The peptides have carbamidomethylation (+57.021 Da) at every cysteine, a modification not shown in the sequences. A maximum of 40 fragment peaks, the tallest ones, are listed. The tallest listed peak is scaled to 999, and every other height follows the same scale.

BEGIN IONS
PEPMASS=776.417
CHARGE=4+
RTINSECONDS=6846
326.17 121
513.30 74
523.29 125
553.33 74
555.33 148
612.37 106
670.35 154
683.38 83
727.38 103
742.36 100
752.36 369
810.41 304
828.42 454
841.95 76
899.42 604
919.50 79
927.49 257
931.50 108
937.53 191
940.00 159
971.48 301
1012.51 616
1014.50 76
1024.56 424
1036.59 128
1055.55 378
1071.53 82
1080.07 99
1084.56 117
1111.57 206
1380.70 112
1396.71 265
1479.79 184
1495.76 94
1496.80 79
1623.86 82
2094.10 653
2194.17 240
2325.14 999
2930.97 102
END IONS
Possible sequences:
#1 GRILDN[+0.9840]GTVQPLDVKVGDIVIFNDGYGVK 0.98
Mods: deamidation on N6
Elemental formula: C139H224N36O44
Theoretical neutral mass: 3101.6397 Da
Explained intensity: 63%
Backbone bonds with an ion: 17 of 28
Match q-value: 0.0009
From protein: Co-chaperonin GroES (groES, P0A1D5)
Order not shown by the fragments: G1-D5, P11-L12, G17-D18, N23-D24, G25-K29
Assigned peaks:
326.17: int PLD
523.29: y5
553.33: int PLDVK
555.33: b5
670.35: b6
683.38: y19³⁺
727.38: b7
752.36: y7
810.41: b8-H2O
828.42: b8
899.42: y8
919.50: y17²⁺
927.49: b9
931.50: b18-NH3²⁺
940.00: b18²⁺
1012.51: y9
1024.56: y19²⁺
1055.55: b10
1080.07: y20-NH3²⁺
1111.57: y10
1380.70: b13
1396.71: y13
1479.79: b14
1495.76: y14
1623.86: y15

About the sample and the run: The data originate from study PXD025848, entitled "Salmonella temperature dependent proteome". Sample source (organism): Salmonella enterica subsp. enterica serovar Typhimurium str. 14028S. The sample: strain: 14028s (NCTC 12023); genotype: wild type; material: whole cell lysate; treatment: growth temperature 20 °C; medium: LB medium. Cleaved with trypsin. Instrument | Q Exactive.